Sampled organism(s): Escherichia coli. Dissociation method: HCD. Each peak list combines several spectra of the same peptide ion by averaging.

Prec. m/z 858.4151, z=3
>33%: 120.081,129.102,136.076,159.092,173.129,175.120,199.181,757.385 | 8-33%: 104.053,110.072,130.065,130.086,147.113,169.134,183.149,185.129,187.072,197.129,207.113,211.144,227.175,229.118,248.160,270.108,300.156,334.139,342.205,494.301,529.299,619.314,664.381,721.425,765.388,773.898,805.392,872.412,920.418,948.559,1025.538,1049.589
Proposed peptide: YSTVQN(deam)WFPGDNNTGGILNFVTK (prob. 0.70); or YSTVQNWFPGDNN(deam)TGGILNFVTK (prob. 0.05); or YSTVQNWFPGDN(deam)NTGGILNFVTK (prob. 0.05); or YSTVQ(deam)NWFPGDNNTGGILNFVTK (prob. 0.05)
These differ only in where the modification sits.
Taxon: Escherichia coli
Ion assignments for the first candidate: {"immonium F": 120.081, "immonium Y": 136.076, "IL-CO internal": 199.181, "immonium W": 159.092, "y1-H2O": 129.102, "y2": 248.160, "y1": 147.113, "y9": 948.559, "y6": 721.425, "IL internal": 227.175, "b3-H2O": 334.139, "y15 2+": 773.898, "y15-NH3 2+": 765.388, "y1-NH3": 130.086, "y4": 494.301, "PGD internal": 270.108}